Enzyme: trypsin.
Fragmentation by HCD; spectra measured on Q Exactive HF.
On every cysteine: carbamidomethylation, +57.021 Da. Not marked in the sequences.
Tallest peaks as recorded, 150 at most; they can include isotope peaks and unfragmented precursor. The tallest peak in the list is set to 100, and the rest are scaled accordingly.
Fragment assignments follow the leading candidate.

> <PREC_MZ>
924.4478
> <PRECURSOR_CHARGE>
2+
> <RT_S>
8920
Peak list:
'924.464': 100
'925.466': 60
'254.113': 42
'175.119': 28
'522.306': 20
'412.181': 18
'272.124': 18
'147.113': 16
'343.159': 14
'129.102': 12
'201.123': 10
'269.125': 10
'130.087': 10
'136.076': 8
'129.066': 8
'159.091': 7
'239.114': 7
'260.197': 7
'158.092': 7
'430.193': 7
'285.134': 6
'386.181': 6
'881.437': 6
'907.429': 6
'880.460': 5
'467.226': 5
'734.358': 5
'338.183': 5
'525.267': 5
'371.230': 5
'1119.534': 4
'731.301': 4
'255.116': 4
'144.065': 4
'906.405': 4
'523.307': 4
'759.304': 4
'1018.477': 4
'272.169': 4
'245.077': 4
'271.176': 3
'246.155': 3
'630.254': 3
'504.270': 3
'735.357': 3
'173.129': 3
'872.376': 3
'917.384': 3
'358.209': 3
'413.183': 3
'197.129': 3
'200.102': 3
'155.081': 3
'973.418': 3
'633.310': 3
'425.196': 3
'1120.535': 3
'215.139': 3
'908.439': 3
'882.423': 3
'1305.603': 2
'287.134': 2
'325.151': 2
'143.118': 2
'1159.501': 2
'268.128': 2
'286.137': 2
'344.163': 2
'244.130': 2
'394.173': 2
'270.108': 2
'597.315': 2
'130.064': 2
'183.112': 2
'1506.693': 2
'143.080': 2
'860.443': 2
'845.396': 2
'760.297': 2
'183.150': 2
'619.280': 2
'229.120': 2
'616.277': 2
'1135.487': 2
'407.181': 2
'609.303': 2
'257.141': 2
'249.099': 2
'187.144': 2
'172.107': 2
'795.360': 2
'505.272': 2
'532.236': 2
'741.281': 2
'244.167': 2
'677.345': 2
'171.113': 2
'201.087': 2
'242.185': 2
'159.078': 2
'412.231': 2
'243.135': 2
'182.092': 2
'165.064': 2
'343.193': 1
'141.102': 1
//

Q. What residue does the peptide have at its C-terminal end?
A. K = lysine.

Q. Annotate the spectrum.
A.
147.11 → y1 +K
260.20 → y2 +L
504.27 → y4 +DE
633.31 → y5 +E
734.36 → y6 +T
881.44 → y7 +F
1018.48 → y8 +H
1119.53 → y9 +T
1305.60 → y10 +W
144.07 → b1 +[+42.0106]-T
272.12 → b2 +Q
343.16 → b3 +A
430.19 → b4 +S
129.10 → y1-H2O
130.09 → y1-NH3
242.19 → y2-H2O
371.23 → y3-H2O
616.28 → y5-NH3
254.11 → b2-H2O
325.15 → b3-H2O
412.18 → b4-H2O
525.27 → b5-H2O
244.13 → a2
159.08 → internal AS
172.11 → internal QA-CO
173.13 → internal SL-CO
183.11 → internal SL-H2O
200.10 → internal QA
201.12 → internal SL
215.14 → internal EL-CO
239.11 → internal TH
243.14 → internal EL
245.08 → internal ED
257.14 → internal HF-CO
269.13 → internal QAS-H2O
285.13 → internal HF
287.13 → internal QAS
386.18 → internal THF
407.18 → internal WTH-H2O
425.20 → internal WTH
159.09 → Imm-W
255.12 → b2-H2O iso1
286.14 → internal HF iso1
344.16 → b3 iso1
413.18 → b4-H2O iso1
505.27 → y4 iso1
735.36 → y6 iso1
1120.54 → y9 iso1

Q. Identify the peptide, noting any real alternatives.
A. [+42.0106]-TQASLWTHFTEDELK (confidence 99%)

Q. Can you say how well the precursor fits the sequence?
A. By calculation the m/z is 924.4441, which means an error of +4.0 ppm.

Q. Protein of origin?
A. Central apparatus associated protein C1a-32 (CHLRE_09g389282v5, Q45QX5), residues 2 to 16.

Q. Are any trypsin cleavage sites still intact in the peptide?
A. None.